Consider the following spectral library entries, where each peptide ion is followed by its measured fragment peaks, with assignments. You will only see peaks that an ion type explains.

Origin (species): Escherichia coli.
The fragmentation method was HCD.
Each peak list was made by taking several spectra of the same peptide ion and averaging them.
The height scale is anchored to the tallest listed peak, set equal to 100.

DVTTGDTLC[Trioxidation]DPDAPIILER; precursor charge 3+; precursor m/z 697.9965
175.117 | 21 [y1]
183.147 | 22 [internal PI-28]
187.106 | 42 [a2]
201.122 | 12 [internal VT]
211.143 | 10 [internal PI]
215.102 | 13 [b2]
316.147 | 8 [b3]
370.733 | 39 [y6^2]
417.243 | 18 [y3]
512.288 | 12 [y9^2]
530.325 | 50 [y4]
589.250 | 10 [b6]
643.404 | 30 [y5]
672.278 | 9 [b7-18]
740.460 | 100 [y6]
811.509 | 14 [y7]
926.530 | 12 [y8]
1023.570 | 31 [y9]
Confidence: 99%

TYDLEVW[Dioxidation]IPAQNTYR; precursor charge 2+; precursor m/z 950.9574
101.071 | 4 [imm. Q]
136.076 | 8 [imm. Y]
175.119 | 8 [y1]
225.124 | 5 [internal LE-18]
237.123 | 15 [a2]
243.136 | 4 [internal LE]
265.119 | 8 [b2]
279.098 | 3 [internal YD]
318.146 | 3 [internal VW[Dioxidation]]
358.160 | 7 [internal DLE]
380.145 | 34 [b3]
493.228 | 6 [b4]
553.275 | 4 [y4]
604.258 | 7 [b5-18]
622.273 | 11 [b5]
703.333 | 3 [b6-18]
721.341 | 5 [b6]
752.365 | 4 [y6]
832.398 | 7 [y7-17]
849.421 | 100 [y7]
939.406 | 5 [b7]
962.502 | 14 [y8]
1163.543 | 8 [y9-17]
1180.577 | 26 [y9]
1279.648 | 24 [y10]
1408.679 | 15 [y11]
Confidence: 99%

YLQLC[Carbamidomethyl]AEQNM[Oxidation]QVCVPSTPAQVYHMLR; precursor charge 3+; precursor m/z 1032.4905
249.162 | 22 [a2]
277.156 | 11 [b2]
288.206 | 5 [y2]
297.157 | 9 [internal PAQ]
360.191 | 3 [y5^2]
405.216 | 20 [b3]
419.246 | 8 [y3]
465.241 | 5 [y7-17^2]
509.271 | 3 [y8^2]
518.301 | 3 [b4]
556.309 | 11 [y4]
557.799 | 40 [y9^2]
599.320 | 9 [y10-18^2]
608.324 | 13 [y10^2]
700.365 | 51 [y12^2]
719.369 | 25 [y5]
749.906 | 8 [y13^2]
818.438 | 15 [y6]
819.431 | 5 [y6 iso1]
946.504 | 13 [y7]
1017.535 | 10 [y8]
1114.590 | 78 [y9]
1215.647 | 10 [y10]
1302.671 | 12 [y11]
1381.712 | 4 [y12-18]
1382.698 | 4 [y12-17]
1399.726 | 100 [y12]
1498.787 | 6 [y13]
Confidence: 99%